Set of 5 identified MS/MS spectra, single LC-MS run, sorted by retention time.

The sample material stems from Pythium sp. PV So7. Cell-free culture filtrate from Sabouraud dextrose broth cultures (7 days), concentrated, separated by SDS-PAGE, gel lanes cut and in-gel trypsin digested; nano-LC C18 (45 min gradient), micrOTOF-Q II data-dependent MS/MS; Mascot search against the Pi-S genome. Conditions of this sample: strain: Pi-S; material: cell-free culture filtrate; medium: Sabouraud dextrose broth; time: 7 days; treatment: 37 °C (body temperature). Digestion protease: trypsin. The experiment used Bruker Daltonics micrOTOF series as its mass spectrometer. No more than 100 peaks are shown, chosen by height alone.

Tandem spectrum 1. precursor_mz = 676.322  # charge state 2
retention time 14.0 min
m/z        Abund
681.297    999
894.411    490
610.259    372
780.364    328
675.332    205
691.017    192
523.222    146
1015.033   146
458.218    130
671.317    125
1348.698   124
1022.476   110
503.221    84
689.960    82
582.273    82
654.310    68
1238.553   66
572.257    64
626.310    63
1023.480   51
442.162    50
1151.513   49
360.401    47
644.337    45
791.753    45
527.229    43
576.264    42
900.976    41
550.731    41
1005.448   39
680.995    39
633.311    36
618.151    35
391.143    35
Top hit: LSEQNVASC[Carbamidomethyl]STR, 99%
Calculated monoisotopic mass: 1350.6198 Da
Assigned peaks: y6 at 681.30, y8 at 894.41, y5 at 610.26, y7 at 780.36, y4 at 523.22, b4 at 458.22, y9 at 1022.48, y9-NH3++ at 503.22, b6-NH3 at 654.31, y11 at 1238.55, b5 at 572.26, y9 M+1 at 1023.48, y10 at 1151.51, y10++ at 576.26, y9-NH3 at 1005.45

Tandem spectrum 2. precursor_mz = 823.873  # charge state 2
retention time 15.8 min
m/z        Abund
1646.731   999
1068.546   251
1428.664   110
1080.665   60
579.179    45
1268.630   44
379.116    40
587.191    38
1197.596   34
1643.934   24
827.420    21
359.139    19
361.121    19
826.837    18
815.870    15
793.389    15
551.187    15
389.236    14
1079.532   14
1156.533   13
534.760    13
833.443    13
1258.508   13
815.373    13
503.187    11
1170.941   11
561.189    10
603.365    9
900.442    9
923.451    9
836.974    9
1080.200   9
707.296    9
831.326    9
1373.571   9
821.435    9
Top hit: AM[Oxidation]C[Carbamidomethyl]AEPAC[Carbamidomethyl]HTLIEK, 90%
Calculated monoisotopic mass: 1645.7262 Da
Assigned peaks: precursor at 1646.73, y9 at 1068.55, y12 at 1428.66, y11 at 1268.63, b3 at 379.12, y10 at 1197.60, int. C[Carbamidomethyl]AE at 361.12, precursor-NH3++ M+1 at 815.87, y3 at 389.24, b11 at 1258.51, precursor-NH3++ at 815.37, b5-H2O at 561.19, y5 at 603.37

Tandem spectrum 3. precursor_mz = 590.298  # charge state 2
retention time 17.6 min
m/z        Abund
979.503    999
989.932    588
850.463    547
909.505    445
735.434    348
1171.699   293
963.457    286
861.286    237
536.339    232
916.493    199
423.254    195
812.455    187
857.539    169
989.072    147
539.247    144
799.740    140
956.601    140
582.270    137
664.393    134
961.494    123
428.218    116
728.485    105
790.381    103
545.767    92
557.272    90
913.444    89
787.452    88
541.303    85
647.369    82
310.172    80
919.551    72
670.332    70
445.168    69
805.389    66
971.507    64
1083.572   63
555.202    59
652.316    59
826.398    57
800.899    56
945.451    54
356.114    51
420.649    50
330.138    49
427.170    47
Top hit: AEEDAQLLYK, 99%
Calculated monoisotopic mass: 1178.5819 Da
Assigned peaks: y8 at 979.50, y7 at 850.46, y6 at 735.43, y4 at 536.34, y3 at 423.25, y5 at 664.39, y8-H2O at 961.49, y9-H2O++ at 545.77, y5-NH3 at 647.37, y2 at 310.17

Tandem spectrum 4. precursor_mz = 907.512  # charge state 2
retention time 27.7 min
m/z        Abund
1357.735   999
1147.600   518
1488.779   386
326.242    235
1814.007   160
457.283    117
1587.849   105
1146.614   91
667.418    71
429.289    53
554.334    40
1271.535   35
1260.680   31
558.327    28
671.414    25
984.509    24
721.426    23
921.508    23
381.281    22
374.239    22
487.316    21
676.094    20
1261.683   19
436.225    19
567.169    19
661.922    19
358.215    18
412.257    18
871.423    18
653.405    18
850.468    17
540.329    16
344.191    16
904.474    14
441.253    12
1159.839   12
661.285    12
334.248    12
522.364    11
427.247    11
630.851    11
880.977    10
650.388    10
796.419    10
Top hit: LIVMPLPEAEAYILNK, 99%
Calculated monoisotopic mass: 1813.0059 Da
Assigned peaks: y12 at 1357.74, y10 at 1147.60, y13 at 1488.78, b3 at 326.24, precursor at 1814.01, b4 at 457.28, y14 at 1587.85, b11-H2O at 1146.61, b6 at 667.42, a4 at 429.29, b5 at 554.33, y11 at 1260.68, y6 at 721.43, y8 at 921.51, y3 at 374.24, y4 at 487.32, y11 M+1 at 1261.68, y7 at 850.47, y8-NH3 at 904.47, int. IVMP at 441.25, int. PEAEAY at 661.29, y11++ at 630.85, y5 at 650.39

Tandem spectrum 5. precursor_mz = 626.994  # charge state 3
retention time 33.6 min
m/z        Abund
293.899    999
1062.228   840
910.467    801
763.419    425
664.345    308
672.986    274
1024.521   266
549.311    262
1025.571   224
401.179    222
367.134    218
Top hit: DVEGQDVLLFVDNIFR, 90%
Calculated monoisotopic mass: 1877.9523 Da
Assigned peaks: y7 at 910.47, y6 at 763.42, y5 at 664.35, y4 at 549.31